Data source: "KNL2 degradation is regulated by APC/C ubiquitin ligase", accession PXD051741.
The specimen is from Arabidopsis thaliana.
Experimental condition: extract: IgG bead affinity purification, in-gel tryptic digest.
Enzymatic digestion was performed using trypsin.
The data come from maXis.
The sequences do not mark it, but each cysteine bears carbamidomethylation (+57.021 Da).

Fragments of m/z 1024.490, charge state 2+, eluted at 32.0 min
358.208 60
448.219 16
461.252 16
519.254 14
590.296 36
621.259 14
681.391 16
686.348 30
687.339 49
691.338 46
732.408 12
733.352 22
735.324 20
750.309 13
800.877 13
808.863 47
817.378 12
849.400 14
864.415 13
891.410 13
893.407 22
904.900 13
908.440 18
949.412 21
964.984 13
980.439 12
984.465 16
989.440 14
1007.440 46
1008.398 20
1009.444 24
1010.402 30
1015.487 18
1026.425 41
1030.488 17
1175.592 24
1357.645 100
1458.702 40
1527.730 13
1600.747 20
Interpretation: NSFVAATPSNPQNQAYPNK
Match probability: 0.90
Other candidates: none found
Formula: C89H134N26O30; Calculated mass: 2046.9759 Da; Explained intensity: 39%; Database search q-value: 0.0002; Observed mass: 2046.965 Da
Fragment annotation: 358.208 is y3 | 1357.645 is y12 | 1458.702 is y13 | 1600.747 is y15 | 800.877 is y15++ | 448.219 is b4 | 519.254 is b5 | 590.296 is b6 | 691.338 is b7 | 1527.730 is b15 | 817.378 is y7-NH3 | 1015.487 is prec-H2O++